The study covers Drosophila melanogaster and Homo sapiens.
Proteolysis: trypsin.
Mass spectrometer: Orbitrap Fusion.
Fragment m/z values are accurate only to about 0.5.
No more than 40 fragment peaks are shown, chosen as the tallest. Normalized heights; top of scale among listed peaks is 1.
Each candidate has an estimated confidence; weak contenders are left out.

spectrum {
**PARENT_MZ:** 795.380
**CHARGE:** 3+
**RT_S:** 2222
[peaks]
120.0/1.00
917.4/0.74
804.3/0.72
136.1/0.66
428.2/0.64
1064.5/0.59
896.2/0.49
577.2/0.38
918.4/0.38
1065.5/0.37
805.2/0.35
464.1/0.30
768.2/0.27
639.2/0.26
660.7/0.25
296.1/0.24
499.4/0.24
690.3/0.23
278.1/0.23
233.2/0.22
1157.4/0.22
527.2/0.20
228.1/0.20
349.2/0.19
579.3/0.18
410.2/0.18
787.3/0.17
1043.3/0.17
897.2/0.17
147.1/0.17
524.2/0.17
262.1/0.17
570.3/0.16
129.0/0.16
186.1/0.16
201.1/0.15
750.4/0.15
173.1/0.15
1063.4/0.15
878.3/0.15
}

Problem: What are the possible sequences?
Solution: GTHIDDEQFNYFINILDAMK
Match confidence: 99%
Next best: none in contention

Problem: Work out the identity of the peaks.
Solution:
120.0: F immonium
917.4: y8+
804.3: y7+
136.1: Y immonium
1064.5: y9+
896.2: b8+
577.2: y5+
918.4: y8+ iso1
1065.5: y9+ iso1
805.2: y7+ iso1
464.1: y4+
768.2: b7+
639.2: b6+
660.7: b11++
296.1: b3+
690.3: y6+
278.1: y2+
1157.4: b10+
349.2: y3+
579.3: b10++
787.3: y7-NH3+
1043.3: b9+
897.2: b8+ iso1
147.1: y1+
524.2: b5+
570.3: b10-H2O++
129.0: y1-H2O+
878.3: b8-H2O+